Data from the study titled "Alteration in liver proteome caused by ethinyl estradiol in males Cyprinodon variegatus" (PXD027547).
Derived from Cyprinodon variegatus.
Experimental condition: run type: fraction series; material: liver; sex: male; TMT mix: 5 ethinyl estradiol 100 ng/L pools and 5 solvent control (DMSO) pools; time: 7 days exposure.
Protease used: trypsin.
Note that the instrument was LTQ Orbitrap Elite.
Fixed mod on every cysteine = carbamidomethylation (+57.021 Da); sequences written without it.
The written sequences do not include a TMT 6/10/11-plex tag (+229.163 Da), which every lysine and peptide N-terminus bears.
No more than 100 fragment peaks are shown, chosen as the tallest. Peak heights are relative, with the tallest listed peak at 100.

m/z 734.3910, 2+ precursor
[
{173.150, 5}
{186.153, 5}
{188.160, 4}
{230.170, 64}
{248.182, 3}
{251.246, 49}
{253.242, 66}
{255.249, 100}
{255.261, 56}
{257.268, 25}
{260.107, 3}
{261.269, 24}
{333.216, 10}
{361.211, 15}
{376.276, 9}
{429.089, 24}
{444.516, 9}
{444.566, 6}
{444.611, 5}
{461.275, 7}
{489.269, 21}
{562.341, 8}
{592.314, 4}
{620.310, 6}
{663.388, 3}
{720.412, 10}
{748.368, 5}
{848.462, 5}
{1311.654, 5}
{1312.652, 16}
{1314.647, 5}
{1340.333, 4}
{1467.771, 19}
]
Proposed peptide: MQMQGTGEK
Match probability: 99%
Modifications: only the fixed ones
Error: +3.2 ppm
Backbone bonds with an ion: 7 of 8
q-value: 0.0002
Precursor neutral mass: 1466.767 Da
Residues whose order the peaks leave open: G7-E8
Annotation: 230.170 [cleaved tag]; 333.216 [a1+]; 361.211 [b1+]; 376.276 [y1+]; 461.275 [a2+]; 489.269 [b2+]; 562.341 [y3+]; 592.314 [a3+]; 620.310 [b3+]; 663.388 [y4+]; 720.412 [y5+]; 748.368 [b4+]; 848.462 [y6+]; 1467.771 [precursor+]